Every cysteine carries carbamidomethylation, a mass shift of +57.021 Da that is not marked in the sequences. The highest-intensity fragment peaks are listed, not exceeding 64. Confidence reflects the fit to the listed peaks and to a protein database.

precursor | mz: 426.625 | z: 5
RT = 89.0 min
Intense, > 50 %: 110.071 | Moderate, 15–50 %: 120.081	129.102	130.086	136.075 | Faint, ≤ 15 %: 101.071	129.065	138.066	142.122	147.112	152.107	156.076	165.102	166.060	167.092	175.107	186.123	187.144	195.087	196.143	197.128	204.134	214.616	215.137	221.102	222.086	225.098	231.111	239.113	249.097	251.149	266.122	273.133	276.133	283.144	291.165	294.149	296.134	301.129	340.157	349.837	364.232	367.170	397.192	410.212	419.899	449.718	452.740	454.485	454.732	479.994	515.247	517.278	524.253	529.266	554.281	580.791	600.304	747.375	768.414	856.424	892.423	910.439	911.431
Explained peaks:
101.071 → Imm-Q
110.071 → Imm-H
120.081 → Imm-F
129.102 → y1-H2O
130.086 → y1-NH3
136.075 → Imm-Y
147.112 → y1
186.123 → y2-H2O
187.144 → a2
197.128 → b2-H2O
204.134 → y2
214.616 → y4²⁺
215.137 → b2
221.102 → TH-H2O internal
225.098 → HS internal
239.113 → TH internal
251.149 → LH internal
266.122 → HQ internal
273.133 → HY-CO internal
276.133 → QF internal
291.165 → y3
301.129 → HY internal
340.157 → TTH internal
349.837 → y9³⁺
364.232 → LLH internal
367.170 → THQ internal
410.212 → y4-H2O
515.247 → y9-H2O²⁺
517.278 → QFQL internal
524.253 → y9²⁺
529.266 → y5
580.791 → y10²⁺
600.304 → y6
747.375 → y7
856.424 → b7
892.423 → y8-H2O
910.439 → y8
Leading candidate: LTTHQFQLLHYFATHSGK [99%]
Molecular formula: C99H145N27O26 | Share of listed intensity explained: 80% | Bond coverage: 12 of 17 | Observed mass: 2128.089 Da | Residues the ladder does not order: L1-T2, T3-Q7

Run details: Peptides were produced with trypsin as the protease. Fragment spectra were generated by HCD and measured on Q Exactive.